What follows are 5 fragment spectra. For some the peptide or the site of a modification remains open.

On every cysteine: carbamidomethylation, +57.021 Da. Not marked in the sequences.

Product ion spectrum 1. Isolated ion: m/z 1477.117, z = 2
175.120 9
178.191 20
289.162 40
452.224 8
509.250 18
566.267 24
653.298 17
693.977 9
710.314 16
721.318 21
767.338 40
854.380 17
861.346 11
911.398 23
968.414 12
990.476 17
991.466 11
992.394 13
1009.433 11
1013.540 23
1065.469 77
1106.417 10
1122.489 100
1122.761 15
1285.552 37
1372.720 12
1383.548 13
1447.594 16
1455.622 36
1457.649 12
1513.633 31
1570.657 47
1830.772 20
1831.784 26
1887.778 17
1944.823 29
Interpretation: SGNFGGSRN[Deamidated]MGGPYGGGNYGPGGSGGSGGYGGR (0.50); or SGN[Deamidated]FGGSRNMGGPYGGGNYGPGGSGGSGGYGGR (0.40)
Protein's organism: Homo sapiens
Peak annotations (best match):
mz,ion
175.12,y1
289.16,y3
452.22,y4
509.25,y5
566.27,y6
653.30,y7
710.31,y8
767.34,y9
854.38,y10
861.35,b9-NH3
911.40,y11
968.41,y12
992.39,b10-NH3
1009.43,b10
1065.47,y13
1106.42,b12-NH3
1122.49,y14
1285.55,y15
1383.55,b14
1513.63,y18
1570.66,y19
1830.77,y21
1831.78,y21 isotope
1887.78,y22
1944.82,y23

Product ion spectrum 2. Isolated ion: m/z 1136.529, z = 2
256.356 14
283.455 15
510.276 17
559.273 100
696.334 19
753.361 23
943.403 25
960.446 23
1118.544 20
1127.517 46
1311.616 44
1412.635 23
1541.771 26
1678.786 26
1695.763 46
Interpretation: DGERKLCTPSMDTTGYGNLR at M+1 (0.60); or anything else (0.40)
Peak annotations:
mz,ion
960.45,b8
1127.52,y10
1311.62,y12
1412.64,y13

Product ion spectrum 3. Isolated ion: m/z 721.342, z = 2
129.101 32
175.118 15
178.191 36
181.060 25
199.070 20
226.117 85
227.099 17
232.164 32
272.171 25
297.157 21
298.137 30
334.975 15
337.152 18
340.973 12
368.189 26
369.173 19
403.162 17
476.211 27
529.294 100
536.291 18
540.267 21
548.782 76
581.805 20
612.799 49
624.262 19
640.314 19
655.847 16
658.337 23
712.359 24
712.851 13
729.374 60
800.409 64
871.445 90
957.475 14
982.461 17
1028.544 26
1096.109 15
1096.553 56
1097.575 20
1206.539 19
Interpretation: no reliable match

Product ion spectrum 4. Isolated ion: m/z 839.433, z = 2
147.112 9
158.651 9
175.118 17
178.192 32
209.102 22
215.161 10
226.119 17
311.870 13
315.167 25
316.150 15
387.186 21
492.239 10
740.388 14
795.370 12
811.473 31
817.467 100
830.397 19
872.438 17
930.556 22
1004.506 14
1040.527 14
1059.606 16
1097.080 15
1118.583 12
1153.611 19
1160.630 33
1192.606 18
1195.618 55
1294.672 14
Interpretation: SDIAMTELPPTHPIR (0.99)
PTMs: none; Matched intensity: 33%; Protein's organism: Homo sapiens; Order taken from the database: S1-I3, T6-E7, P9-I14
Peak annotations:
mz,ion
175.12,y1
316.15,b3
387.19,b4
817.47,y7
930.56,y8
1160.63,y10

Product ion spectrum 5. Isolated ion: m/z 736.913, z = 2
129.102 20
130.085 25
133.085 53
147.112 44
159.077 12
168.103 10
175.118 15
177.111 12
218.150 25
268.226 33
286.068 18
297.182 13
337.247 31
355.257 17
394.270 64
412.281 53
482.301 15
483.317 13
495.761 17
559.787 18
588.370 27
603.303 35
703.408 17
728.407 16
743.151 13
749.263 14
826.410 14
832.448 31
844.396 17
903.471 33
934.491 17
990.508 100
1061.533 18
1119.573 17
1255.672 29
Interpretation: [Myristoyl]-GSGASAEDKELAK (0.90)
PTMs: myristoylation on the N-terminus; Matched intensity: 73%; Protein's organism: Homo sapiens; Order taken from the database: E7-D8, K9-L11
Peak annotations:
mz,ion
129.10,y1-H2O
130.09,y1-NH3
147.11,y1
159.08,int AS
218.15,y2
268.23,b1
337.25,b2-H2O
355.26,b2
394.27,b3-H2O
412.28,b3
483.32,b4
495.76,y9^2
559.79,y11^2
588.37,y5
603.30,y12^2
728.41,parent-NH3^2
832.45,y7
903.47,y8
990.51,y9
1061.53,y10
1255.67,b11

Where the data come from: The sample derives from Homo sapiens. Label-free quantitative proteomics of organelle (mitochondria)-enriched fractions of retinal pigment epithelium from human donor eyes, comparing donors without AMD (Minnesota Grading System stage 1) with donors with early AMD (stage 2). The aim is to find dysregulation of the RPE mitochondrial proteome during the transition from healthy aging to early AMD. Proteolysis: trypsin. Instrument | Orbitrap Fusion Lumos.